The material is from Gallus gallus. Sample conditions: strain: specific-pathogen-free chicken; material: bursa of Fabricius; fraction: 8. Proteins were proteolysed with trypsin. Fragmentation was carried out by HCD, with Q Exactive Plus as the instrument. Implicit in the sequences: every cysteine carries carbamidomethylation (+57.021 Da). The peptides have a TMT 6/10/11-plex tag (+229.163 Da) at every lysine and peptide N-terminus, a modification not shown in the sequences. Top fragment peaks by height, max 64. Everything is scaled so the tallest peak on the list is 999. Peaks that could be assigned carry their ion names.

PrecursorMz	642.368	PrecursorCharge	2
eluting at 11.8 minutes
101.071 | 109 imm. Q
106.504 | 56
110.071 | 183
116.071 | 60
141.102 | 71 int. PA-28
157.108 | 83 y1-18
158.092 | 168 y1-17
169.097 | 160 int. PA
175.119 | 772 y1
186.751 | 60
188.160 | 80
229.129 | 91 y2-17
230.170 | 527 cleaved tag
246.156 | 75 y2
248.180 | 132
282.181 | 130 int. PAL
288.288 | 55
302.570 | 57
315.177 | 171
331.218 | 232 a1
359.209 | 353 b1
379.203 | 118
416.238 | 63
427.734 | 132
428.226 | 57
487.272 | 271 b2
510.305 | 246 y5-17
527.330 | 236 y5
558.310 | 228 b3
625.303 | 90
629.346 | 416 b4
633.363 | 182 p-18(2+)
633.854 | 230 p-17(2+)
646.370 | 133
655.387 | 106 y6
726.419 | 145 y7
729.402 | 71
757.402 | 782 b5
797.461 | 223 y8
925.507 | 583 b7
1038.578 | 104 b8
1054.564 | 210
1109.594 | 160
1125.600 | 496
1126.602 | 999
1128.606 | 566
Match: EQAAQPALAR
Match confidence: 0.99
Calculated monoisotopic mass: 1282.7196 Da
Share of listed intensity explained: 62%
Observed mass: 1282.721 Da
Residues whose order the peaks leave open: P6-A7